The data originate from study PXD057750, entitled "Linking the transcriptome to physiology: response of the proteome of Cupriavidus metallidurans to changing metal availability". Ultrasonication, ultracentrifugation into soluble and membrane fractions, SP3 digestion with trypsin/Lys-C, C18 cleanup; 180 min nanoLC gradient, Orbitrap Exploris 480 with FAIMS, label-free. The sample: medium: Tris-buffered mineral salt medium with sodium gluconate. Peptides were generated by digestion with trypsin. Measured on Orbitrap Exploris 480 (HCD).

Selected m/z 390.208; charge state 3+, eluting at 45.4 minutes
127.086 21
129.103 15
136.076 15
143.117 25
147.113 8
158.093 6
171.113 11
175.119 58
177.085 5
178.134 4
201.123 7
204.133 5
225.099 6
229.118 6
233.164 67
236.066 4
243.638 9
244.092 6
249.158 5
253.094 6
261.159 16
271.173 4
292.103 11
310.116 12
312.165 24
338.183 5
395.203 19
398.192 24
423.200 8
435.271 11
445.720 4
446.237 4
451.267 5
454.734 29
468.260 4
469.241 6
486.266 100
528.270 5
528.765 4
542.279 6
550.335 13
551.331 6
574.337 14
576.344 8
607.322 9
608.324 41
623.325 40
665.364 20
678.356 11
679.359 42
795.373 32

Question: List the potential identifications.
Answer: IFLGDHPVDR (confident)

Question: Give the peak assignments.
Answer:
int LG-28: 143.117
y1-17: 158.093
int LG: 171.113
y1: 175.119
int DH-28: 225.099
a2: 233.164
y4(2+): 243.638
int DH: 253.094
b2: 261.159
int GDH: 310.116
y5(2+): 312.165
y7(2+): 398.192
int LGDH: 423.200
y8(2+): 454.734
y4-18: 468.260
y4-17: 469.241
y4: 486.266
y9(2+): 528.270
y5: 623.325
y7: 795.373